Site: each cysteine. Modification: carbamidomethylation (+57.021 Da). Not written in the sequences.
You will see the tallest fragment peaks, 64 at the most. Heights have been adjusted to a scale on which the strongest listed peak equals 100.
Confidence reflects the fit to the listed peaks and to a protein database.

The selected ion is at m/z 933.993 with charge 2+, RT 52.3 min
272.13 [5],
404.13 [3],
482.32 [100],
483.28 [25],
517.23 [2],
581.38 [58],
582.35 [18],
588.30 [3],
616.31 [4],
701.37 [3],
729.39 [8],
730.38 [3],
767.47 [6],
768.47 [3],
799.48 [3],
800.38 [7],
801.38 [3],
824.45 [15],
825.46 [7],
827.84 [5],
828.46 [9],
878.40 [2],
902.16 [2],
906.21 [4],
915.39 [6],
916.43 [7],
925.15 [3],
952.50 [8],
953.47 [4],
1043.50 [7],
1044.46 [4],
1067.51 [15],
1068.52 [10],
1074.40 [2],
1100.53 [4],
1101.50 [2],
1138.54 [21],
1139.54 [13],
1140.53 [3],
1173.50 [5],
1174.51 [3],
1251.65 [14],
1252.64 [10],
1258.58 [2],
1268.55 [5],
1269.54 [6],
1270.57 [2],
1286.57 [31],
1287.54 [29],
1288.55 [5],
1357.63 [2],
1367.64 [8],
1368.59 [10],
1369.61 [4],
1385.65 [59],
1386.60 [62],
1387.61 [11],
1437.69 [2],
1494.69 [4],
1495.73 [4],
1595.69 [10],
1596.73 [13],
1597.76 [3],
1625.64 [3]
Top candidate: LVCGWLADQGWVPLPR [99%]
Modified residues: only the fixed ones | Measured neutral mass: 1865.971 Da
Fragment assignments: y2+ (272.13) | y4+ (482.32) | y5+ (581.38) | y6+ (767.47) | y7+ (824.45) | y8+ (952.50) | y9+ (1067.51) | y10+ (1138.54) | y11+ (1251.65) | y12+ (1437.69) | y13+ (1494.69) | y14++ (827.84) | b5+ (616.31) | b6+ (729.39) | b7+ (800.38) | b8+ (915.39) | b9+ (1043.50) | b10+ (1100.53) | b11+ (1286.57) | b12+ (1385.65) | b14+ (1595.69) | b11-H2O+ (1268.55) | b11-NH3+ (1269.54) | b12-H2O+ (1367.64) | b12-NH3+ (1368.59) | a5+ (588.30) | a6+ (701.37) | a11+ (1258.58) | a12+ (1357.63) | p-H2O++ (925.15) | y4+ M+1 (483.28) | y5+ M+1 (582.35) | b6+ M+1 (730.38) | y6+ M+1 (768.47) | b7+ M+1 (801.38) | y7+ M+1 (825.46) | y8+ M+1 (953.47) | b9+ M+1 (1044.46) | y9+ M+1 (1068.52) | b10+ M+1 (1101.50) | y10+ M+1 (1139.54) | y11+ M+1 (1252.64) | b11-NH3+ M+1 (1270.57) | b11+ M+1 (1287.54) | b12-NH3+ M+1 (1369.61) | b12+ M+1 (1386.60) | y13+ M+1 (1495.73)

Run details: Setup: Orbitrap Fusion ETD, CID. Fragments were measured at unit resolution, so match them within 0.5 m/z. Material: synthetic peptides.